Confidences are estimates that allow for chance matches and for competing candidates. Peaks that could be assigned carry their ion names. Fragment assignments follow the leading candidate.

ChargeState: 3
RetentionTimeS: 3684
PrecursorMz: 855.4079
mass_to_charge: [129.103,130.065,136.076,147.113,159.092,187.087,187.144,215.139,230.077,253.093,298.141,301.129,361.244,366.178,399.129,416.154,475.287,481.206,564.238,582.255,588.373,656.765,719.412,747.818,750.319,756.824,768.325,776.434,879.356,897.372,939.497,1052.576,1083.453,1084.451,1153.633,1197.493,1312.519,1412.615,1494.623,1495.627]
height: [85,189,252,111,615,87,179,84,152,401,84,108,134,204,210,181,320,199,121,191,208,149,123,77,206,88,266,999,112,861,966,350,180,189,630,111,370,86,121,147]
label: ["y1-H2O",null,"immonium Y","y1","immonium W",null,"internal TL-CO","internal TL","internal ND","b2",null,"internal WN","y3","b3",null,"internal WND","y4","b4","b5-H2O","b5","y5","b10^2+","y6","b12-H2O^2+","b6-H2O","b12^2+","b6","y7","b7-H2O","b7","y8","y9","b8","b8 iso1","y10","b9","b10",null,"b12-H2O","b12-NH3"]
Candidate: DHIDTWEWNDVTLYGMLNTLK, 0.99
Modified residues: none
Elemental formula: C116H170N28O36S
Monoisotopic mass: 2563.2053 Da
Share of listed intensity explained: 94%
Backbone bonds with an ion: 18 of 20
Protein match: Chitinase-3-like protein 1 (CHI3L1, P36222)
Position in protein: 64-84
Protein's organism: Homo sapiens
Residues whose order the peaks leave open: D1-H2, T19-L20

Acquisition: Sample organism: Homo sapiens. Ion dissociation was performed by HCD.